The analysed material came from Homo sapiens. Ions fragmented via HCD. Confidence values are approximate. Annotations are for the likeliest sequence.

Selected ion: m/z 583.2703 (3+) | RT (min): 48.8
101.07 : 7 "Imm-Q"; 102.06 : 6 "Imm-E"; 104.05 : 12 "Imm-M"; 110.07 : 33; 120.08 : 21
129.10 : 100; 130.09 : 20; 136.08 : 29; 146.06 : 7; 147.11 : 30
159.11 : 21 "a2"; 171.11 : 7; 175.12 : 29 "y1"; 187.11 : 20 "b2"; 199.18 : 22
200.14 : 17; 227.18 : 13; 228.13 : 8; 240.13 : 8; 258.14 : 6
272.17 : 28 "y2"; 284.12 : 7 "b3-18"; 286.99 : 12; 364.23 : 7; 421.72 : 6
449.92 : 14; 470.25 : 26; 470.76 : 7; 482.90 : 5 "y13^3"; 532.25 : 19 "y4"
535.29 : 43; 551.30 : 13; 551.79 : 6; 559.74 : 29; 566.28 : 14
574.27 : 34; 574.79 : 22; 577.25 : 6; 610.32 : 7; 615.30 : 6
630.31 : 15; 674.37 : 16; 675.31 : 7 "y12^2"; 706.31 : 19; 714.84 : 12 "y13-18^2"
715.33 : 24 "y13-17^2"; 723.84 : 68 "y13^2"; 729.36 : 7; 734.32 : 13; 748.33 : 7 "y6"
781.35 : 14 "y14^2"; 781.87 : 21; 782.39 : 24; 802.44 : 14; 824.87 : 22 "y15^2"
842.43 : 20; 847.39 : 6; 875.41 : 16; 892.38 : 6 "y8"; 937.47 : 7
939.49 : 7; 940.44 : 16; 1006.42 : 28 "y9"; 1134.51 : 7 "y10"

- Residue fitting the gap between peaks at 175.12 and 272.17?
  The separation is 97.05, consistent with proline (P) at residue mass 97.05.

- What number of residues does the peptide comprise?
  A total of 16 residues.

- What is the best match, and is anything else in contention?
  - VSDPSQKNSGTDMEPR 99%